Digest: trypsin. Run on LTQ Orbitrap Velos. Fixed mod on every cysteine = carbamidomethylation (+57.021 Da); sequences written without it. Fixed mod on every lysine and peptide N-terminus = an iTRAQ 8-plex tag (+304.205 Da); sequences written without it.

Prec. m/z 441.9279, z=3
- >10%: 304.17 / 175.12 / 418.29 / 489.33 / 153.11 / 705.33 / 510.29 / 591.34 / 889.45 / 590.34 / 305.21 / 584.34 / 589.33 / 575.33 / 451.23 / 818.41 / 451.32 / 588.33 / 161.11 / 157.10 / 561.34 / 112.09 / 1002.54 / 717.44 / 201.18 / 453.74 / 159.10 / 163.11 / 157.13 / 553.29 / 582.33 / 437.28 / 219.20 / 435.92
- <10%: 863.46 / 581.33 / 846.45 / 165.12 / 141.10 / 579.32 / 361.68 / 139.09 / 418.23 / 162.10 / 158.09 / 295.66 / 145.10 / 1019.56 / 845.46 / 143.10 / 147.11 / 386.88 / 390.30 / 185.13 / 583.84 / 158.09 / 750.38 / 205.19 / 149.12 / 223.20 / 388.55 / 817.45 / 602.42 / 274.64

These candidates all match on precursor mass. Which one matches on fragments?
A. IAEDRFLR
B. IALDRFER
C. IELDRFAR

IALDRFER, choice B. In terms of matched b and y ions, the counts are 6 for A, 12 for B and 4 for C.

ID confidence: 0.99
Peaks accounted for:
| m/z | ion |
|---|---|
| 304.17 | y4++ |
| 175.12 | y1 |
| 418.29 | b1 |
| 489.33 | b2 |
| 705.33 | y5-NH3 |
| 889.45 | y7-NH3 |
| 305.21 | intact tag |
| 575.33 | b7++ |
| 451.23 | y3 |
| 818.41 | y6-NH3 |
| 112.09 | imm. R-NH3 |
| 717.44 | b4 |
| 453.74 | y7++ |
| 157.13 | int(AL-CO) |
| 437.28 | b5++ |
| 435.92 | p-H2O+++ |
| 361.68 | y5++ |
| 418.23 | y6++ |
| 158.09 | y1-NH3 |
| 295.66 | y4-NH3++ |
| 390.30 | a1 |
| 185.13 | int(AL) |
| 602.42 | b3 |